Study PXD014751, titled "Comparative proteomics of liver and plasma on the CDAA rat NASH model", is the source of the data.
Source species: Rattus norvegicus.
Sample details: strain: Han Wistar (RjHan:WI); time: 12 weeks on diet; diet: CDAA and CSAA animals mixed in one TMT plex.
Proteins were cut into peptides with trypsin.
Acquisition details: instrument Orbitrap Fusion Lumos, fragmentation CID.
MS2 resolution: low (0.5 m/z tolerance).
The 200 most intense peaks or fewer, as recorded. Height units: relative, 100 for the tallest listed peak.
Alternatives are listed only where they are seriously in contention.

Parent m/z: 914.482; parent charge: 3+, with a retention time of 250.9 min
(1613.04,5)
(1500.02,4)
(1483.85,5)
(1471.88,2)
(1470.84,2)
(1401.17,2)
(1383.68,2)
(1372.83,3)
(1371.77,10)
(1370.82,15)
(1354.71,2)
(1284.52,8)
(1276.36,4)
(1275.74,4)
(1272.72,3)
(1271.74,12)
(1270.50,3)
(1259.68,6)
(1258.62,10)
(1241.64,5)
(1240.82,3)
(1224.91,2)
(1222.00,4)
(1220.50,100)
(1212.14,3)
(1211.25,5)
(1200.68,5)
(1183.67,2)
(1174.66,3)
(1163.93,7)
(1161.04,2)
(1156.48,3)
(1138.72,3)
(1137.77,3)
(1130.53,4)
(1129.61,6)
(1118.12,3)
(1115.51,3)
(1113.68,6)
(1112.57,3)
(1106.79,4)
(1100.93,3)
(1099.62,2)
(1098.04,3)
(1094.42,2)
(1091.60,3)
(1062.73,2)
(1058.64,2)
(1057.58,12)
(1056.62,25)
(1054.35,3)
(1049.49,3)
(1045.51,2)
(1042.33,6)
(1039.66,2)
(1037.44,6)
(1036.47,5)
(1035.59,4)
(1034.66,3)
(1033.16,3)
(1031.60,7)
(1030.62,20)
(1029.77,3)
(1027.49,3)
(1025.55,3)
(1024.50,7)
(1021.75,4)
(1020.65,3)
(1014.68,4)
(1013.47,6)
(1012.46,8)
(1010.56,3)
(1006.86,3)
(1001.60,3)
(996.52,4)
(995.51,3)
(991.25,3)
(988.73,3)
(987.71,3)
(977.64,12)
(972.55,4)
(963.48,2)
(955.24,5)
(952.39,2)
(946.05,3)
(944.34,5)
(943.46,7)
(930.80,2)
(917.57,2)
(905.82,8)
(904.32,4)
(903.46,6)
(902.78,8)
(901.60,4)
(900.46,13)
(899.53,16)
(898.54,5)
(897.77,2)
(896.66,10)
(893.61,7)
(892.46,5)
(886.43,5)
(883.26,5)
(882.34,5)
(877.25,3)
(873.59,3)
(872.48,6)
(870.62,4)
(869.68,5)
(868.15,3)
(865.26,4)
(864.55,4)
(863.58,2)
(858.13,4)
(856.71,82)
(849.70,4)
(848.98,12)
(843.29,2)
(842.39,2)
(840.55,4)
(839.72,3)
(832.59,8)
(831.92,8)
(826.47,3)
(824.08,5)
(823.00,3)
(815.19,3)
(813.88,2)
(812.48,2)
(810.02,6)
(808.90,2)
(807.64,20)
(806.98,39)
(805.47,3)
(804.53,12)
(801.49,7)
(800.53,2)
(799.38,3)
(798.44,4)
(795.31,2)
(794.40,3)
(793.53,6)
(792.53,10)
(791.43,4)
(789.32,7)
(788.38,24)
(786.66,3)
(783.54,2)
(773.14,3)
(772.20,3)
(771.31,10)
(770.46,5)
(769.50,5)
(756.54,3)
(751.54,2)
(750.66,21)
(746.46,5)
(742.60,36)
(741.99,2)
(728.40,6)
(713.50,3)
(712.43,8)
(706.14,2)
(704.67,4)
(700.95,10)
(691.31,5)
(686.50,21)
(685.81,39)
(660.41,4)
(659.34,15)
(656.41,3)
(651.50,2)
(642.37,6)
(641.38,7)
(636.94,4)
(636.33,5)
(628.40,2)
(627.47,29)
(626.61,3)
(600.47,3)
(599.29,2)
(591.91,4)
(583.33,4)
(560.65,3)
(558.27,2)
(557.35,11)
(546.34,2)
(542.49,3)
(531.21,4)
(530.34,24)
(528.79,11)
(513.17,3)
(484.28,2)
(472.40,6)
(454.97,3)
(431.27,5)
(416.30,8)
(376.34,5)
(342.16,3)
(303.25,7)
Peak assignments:
y2 +QR: 303.25
y3 +L: 416.30
y4 +N: 530.34
y5 +E: 659.34
y6 +E: 788.38
y7 +E: 917.57
y8 +I: 1030.62
y9 +V: 1129.61
y10 +E: 1258.62
y11 +L: 1371.77
y12 +V: 1470.84
b3 +(tmt)-GGS: 431.27
b6 +PLA: 712.43
b7 +C(cam): 872.48
b8 +A: 943.46
b9 +I: 1056.62
b10 +G: 1113.68
b10++: 557.35
b11 +S: 1200.68
b12 +A: 1271.74
b13 +V: 1370.82
b13++: 685.81
b14 +L: 1483.85
b14++: 742.60
b15++ +E: 806.98
b16++ +V: 856.71
b18++ +IE: 977.64
b22++: 1220.50
b12-H2O++: 627.47
y13++ or y6-NH3: 771.31
y7-H2O or y16++: 899.53
y4 M+1: 531.21
y5 M+1: 660.41
b6 M+1: 713.50
y6 M+1: 789.32
b7 M+1: 873.59
b8 M+1: 944.34
y8 M+1: 1031.60
b9 M+1: 1057.58
y9 M+1: 1130.53
y10 M+1: 1259.68
b12 M+1: 1272.72
y11 M+1: 1372.83
y12 M+1: 1471.88
Candidate peptides:
- (tmt)-GGSPLAC(cam)AIGSAVLEVIEEENLQR [almost certain, 99%]
PTMs: a TMT 6/10/11-plex tag on the N-terminus and carbamidomethylation on C7; Chemical formula: C114[13C]4H198N31[15N]O40S; Calculated mass: 2740.4268 Da; Cleavages seen: 18 of 23; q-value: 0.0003; Protein: Alanine--glyoxylate aminotransferase 2, mitochondrial (Agxt2, Q64565); Protein positions: 380-403; Protein's organism: Rattus norvegicus; Peptide ends: one end was not made by the enzyme